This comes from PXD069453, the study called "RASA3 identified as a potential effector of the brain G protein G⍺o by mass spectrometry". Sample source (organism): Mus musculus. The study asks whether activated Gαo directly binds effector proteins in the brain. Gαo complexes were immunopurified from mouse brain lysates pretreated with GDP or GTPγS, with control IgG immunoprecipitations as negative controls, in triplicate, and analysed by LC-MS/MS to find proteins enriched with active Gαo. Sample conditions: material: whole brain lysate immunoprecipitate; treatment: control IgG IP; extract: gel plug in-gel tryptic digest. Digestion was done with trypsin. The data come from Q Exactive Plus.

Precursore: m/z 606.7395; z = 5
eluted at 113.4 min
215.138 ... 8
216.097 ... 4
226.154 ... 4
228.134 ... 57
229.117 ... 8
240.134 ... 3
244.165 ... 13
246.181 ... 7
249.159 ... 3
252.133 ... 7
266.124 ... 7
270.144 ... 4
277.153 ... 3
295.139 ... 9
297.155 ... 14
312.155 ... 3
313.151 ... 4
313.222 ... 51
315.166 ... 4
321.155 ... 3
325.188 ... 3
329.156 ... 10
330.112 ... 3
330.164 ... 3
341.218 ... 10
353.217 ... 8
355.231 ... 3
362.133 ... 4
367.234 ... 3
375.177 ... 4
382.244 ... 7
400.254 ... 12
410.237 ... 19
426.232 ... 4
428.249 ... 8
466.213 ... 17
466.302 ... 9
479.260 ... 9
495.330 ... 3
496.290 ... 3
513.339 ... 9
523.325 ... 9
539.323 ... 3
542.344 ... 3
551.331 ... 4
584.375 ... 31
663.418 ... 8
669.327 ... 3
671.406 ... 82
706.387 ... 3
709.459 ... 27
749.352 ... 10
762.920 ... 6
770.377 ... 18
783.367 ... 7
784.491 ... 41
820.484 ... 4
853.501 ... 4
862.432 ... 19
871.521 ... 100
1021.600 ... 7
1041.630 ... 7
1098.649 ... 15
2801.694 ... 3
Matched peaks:
- y2-H2O, 226.15
- y2, 244.17
- b3, 329.16
- y7(2+), 355.23
- b6(2+), 375.18
- y4-H2O, 382.24
- y4, 400.25
- b4, 466.21
- y5, 513.34
- b12(2+), 706.39
- y7, 709.46
- b6, 749.35
- b13(2+), 762.92
- y8-NH3, 820.48
- b7, 862.43
- y10, 1021.60
Matches:
#1 RGDHPWIPKPVQIPATSQPSQPVLGVPK: probable, 90%
Chemical formula: C139H221N39O37 | Calculated monoisotopic mass: 3028.6611 Da | Explained intensity: 20% | Bonds covered: 11 of 27 | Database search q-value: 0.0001 | Protein: Microtubule-associated protein 6 (Map6, Q7TSJ2) | Position in protein: 166-193 | Species: Mus musculus